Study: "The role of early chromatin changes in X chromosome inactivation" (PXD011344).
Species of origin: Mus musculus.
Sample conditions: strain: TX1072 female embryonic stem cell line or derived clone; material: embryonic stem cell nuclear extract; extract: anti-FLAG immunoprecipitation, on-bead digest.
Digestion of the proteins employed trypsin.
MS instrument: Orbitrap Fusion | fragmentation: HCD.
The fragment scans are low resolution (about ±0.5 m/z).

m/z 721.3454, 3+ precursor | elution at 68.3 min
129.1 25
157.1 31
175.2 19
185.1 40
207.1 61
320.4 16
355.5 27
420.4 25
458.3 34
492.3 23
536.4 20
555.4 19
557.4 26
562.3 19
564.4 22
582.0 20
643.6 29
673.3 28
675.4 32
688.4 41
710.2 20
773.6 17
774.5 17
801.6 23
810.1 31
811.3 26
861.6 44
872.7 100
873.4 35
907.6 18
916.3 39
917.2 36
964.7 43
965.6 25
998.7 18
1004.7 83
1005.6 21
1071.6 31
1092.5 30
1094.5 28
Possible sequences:
#1 SFPSPTQCS[Dehydrated]H[Oxidation]CTSLMVGLIR - outside chance
#2 SFPSPTQCS[Dehydrated]HCTSLM[Oxidation]VGLIR - outside chance
#3 SFPSPT[Dehydrated]QCSHCTSLM[Oxidation]VGLIR - outside chance
#4 SFPSP[Oxidation]TQCS[Dehydrated]HCTSLMVGLIR - outside chance
Measured neutral mass: 2161.014 Da
Ions assigned (first sequence):
mz,ion
872.7,y16 2+
207.1,a2
964.7,y18 2+
688.4,y6
916.3,y17 2+
458.3,y4
157.1,y1-H2O
1092.5,y10
643.6,y18 3+
557.4,y5
801.6,y7
582.0,y16 3+
175.2,y1
773.6,y14 2+